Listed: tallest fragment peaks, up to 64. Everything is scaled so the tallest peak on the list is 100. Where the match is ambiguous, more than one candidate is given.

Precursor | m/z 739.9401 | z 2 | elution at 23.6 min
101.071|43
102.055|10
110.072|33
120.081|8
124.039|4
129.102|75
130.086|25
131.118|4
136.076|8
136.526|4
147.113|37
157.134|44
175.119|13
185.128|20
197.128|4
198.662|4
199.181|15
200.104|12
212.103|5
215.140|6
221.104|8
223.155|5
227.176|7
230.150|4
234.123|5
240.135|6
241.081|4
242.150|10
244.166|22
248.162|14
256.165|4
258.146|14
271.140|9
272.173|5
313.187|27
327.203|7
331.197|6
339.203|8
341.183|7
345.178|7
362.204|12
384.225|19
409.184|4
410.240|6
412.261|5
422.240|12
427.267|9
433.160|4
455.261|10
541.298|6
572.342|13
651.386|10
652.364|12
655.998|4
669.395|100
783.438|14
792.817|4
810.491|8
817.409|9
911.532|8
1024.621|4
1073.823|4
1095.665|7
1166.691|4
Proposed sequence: ALQAALKNPPINTK (confidence 0.99)
Calculated monoisotopic mass: 1477.8617 Da
Bond coverage: 11 of 13
Protein: Actin-related protein 2/3 complex subunit 5 (ARPC5, O15511)
Protein's organism: Homo sapiens
Neutral mass: 1477.866 Da
Identified fragments: 101.071 -> imm(Q) | 129.102 -> y1-H2O | 130.086 -> y1-NH3 | 147.113 -> y1 | 157.134 -> a2 | 185.128 -> b2 | 200.104 -> internal-QA | 212.103 -> internal-NP | 230.150 -> y2-H2O | 242.150 -> internal-LQ | 248.162 -> y2 | 256.165 -> internal-AAL | 271.140 -> internal-QAA | 313.187 -> b3 | 345.178 -> y3-NH3 | 362.204 -> y3 | 384.225 -> b4 | 422.240 -> internal-NPPI | 427.267 -> a5 | 455.261 -> b5 | 572.342 -> y5 | 651.386 -> y6-H2O | 652.364 -> y6-NH3 | 669.395 -> y6 | 783.438 -> y7 | 810.491 -> b8 | 911.532 -> y8 | 1024.621 -> y9 | 1095.665 -> y10 | 1166.691 -> y11

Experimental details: Source species: Homo sapiens. The sample: clinical group: histologically normal; time: adult; material: B cells; extract: basic reversed-phase peptide fractionation; method: basic reversed-phase fractionation, LTQ Orbitrap Velos; fraction: 01. Fragmented using HCD.